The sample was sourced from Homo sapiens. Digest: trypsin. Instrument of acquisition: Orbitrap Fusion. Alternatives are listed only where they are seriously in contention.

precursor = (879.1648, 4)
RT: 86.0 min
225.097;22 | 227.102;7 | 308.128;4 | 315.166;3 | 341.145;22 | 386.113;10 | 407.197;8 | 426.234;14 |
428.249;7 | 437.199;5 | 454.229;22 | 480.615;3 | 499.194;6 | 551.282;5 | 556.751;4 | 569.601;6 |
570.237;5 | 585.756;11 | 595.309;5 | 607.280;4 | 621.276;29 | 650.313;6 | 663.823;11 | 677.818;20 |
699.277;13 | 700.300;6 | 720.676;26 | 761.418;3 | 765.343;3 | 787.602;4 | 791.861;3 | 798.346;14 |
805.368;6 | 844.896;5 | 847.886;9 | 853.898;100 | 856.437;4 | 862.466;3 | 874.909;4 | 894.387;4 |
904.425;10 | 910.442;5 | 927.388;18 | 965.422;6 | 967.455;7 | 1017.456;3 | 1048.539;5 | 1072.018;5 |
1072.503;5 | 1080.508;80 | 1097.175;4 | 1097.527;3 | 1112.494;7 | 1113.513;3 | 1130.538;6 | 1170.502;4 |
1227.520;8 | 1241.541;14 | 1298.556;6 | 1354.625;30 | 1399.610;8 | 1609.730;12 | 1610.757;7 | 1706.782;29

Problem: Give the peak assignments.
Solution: 308.13 (y2); 407.20 (y3); 650.31 (y5); 765.34 (y6); 894.39 (y7); 965.42 (y8); 1112.49 (y9); 556.75 (y9^2+); 1227.52 (y10); 1298.56 (y11); 1399.61 (y12); 700.30 (y12^2+); 1609.73 (y14); 805.37 (y14^2+); 1706.78 (y15); 853.90 (y15^2+); 569.60 (y15^3+); 910.44 (y16^2+); 967.46 (y17^2+); 1080.51 (y19^2+); 720.68 (y19^3+); 1097.18 (y29^3+); 225.10 (b2); 386.11 (b3); 499.19 (b4); 570.24 (b5); 699.28 (b6); 798.35 (b7); 927.39 (b8); 1170.50 (b10); 585.76 (b10^2+); 1241.54 (b11); 621.28 (b11^2+); 1354.63 (b12); 677.82 (b12^2+); 847.89 (b15^2+); 904.43 (b16^2+); 844.90 (y15-H2O^2+); 874.91 (prec-NH3^4+); 227.10 (internal-PE); 315.17 (internal-KDA); 341.15 (internal-PEN); 428.25 (internal-KDAI); 454.23 (internal-IPEN); 551.28 (internal-PENLP); 595.31 (internal-PPLTAD)

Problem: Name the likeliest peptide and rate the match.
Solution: SHC[+58.0055]IAEVEKDAIPENLPPLTADFAEDKDVC[+58.0055]K 99%